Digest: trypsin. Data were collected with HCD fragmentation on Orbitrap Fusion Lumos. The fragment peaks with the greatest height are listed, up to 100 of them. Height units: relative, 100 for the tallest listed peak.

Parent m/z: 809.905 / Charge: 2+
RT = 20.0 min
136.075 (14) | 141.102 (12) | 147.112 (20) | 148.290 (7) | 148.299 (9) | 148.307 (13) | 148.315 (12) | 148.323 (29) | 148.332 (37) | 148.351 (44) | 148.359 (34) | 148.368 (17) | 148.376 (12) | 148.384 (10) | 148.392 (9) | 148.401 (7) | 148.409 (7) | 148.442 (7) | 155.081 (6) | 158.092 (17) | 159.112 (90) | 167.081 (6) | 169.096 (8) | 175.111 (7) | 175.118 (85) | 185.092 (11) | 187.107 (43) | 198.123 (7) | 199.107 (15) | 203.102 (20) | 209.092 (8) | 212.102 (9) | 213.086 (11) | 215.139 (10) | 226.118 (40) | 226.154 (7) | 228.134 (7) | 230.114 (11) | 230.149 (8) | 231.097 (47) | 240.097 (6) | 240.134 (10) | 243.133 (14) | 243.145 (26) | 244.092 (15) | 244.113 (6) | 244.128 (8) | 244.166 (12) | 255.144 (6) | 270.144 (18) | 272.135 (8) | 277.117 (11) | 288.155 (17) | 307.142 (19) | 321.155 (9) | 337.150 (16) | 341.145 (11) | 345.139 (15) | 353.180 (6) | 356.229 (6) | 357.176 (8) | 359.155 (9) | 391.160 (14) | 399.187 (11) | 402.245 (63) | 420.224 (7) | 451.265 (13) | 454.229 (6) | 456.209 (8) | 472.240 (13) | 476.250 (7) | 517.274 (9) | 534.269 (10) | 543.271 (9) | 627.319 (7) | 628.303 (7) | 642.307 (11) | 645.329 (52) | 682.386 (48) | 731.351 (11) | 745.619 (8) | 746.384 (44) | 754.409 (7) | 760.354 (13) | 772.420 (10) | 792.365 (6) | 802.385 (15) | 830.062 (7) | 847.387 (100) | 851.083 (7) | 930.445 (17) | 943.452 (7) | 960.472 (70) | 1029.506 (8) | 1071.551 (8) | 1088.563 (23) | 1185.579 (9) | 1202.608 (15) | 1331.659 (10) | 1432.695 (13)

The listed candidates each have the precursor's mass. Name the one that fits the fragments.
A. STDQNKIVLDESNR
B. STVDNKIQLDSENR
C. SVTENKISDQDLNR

C fits best. Matched b and y ions per candidate: 1 for A, 4 for B and 14 for C.

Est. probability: 99%
Peak labels:
* 158.092 = y1-NH3
* 159.112 = a2
* 169.096 = b2-H2O
* 175.118 = y1
* 187.107 = b2
* 203.102 = TE-CO internal
* 213.086 = TE-H2O internal
* 228.134 = LN internal
* 231.097 = TE internal
* 243.145 = NK internal
* 244.092 = EN internal
* 270.144 = b3-H2O
* 272.135 = y2-NH3
* 288.155 = b3
* 345.139 = TEN internal
* 356.229 = NKI internal
* 357.176 = QDL internal
* 399.187 = b4-H2O
* 402.245 = y3
* 517.274 = y4
* 627.319 = y5-H2O
* 628.303 = y5-NH3
* 642.307 = b6-NH3
* 645.329 = y5
* 754.409 = b7-H2O
* 760.354 = y6
* 772.420 = b7
* 847.387 = y7
* 943.452 = y8-NH3
* 960.472 = y8
* 1088.563 = y9
* 1185.579 = y10-NH3
* 1202.608 = y10
* 1331.659 = y11
* 1432.695 = y12